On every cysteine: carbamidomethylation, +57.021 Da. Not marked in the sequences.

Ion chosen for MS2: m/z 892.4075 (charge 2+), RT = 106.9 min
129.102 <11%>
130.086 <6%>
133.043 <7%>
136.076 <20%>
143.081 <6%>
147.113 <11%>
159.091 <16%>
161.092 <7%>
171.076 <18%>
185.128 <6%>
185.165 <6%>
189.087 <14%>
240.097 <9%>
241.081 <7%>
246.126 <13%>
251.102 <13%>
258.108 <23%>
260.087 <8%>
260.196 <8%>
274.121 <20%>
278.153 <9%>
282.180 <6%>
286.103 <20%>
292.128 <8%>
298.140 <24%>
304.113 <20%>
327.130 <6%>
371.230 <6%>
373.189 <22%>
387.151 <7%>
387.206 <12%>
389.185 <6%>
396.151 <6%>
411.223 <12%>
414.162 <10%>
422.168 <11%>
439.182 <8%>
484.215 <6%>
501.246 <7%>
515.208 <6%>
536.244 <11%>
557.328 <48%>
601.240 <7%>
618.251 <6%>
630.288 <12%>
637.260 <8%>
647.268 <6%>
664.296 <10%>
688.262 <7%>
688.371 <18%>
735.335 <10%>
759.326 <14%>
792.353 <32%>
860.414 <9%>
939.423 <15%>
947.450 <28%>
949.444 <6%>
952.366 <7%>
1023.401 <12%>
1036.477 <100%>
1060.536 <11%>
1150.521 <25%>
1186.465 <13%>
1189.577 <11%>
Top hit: STDYQEISGDMPAELK (firm)
Modifications: none
Formula: C75H118N18O30S
Theoretical neutral mass: 1782.7982 Da
Matched intensity: 36%
Measured neutral mass: 1782.800 Da
Residues the ladder does not order: S1-T2, Y4-Q5, G9-D10, P12-E14
Assigned peaks:
557.33,y5
947.45,y9
298.14,int. PAE
304.11,b3
286.10,b3-H2O
136.08,imm. Y
688.37,y6
171.08,b2-H2O
189.09,b2
411.22,int. PAEL
147.11,y1
1060.54,y10
129.10,y1-H2O
1189.58,y11
860.41,y8
260.09,int. SGD
260.20,y2
161.09,a2
130.09,y1-NH3
371.23,y3-H2O
Probable second peptide in the scan: STSSSWNPFGAQEEMK, 2+, precursor 893.39. Ions: y2 278.15, y5 664.30, y6 735.34, y7 792.35, y8 939.42, y9 1036.48, y10 1150.52

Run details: The biological material was derived from Schistosoma mansoni. Sample details: material: male posterior third (back end); time: adult, 45 days after mouse infection; sex: male. Digestion: trypsin.